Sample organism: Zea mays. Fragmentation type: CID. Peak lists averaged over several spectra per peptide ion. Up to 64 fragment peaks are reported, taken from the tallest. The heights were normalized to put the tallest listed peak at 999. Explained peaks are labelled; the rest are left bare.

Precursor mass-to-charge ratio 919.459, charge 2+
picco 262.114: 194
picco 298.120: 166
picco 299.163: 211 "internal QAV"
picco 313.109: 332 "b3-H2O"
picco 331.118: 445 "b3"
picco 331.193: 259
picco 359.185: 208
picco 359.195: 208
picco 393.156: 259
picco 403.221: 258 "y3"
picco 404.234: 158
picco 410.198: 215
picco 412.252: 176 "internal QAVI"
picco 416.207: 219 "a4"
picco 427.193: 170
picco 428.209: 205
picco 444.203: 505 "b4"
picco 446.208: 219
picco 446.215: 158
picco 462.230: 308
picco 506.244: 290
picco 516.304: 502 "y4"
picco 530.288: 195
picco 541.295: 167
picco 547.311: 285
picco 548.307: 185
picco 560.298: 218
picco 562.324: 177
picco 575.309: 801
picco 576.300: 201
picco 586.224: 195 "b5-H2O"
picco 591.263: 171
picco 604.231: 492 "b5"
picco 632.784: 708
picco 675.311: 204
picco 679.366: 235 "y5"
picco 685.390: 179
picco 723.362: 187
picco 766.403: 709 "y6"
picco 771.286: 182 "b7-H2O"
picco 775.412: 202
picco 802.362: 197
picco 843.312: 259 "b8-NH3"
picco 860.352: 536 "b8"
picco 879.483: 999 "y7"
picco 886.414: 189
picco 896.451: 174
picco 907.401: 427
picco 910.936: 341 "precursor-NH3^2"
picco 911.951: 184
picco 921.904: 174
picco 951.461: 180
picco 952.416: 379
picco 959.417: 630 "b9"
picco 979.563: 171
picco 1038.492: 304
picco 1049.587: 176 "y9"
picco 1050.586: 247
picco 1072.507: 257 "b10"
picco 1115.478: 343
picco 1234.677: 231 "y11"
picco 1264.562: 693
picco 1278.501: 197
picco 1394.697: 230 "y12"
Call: N(+0.98)SQLC(+57.02)GQAVISYLQQK 75%; alternatively NSQ(+0.98)LC(+57.02)GQAVISYLQQK 25%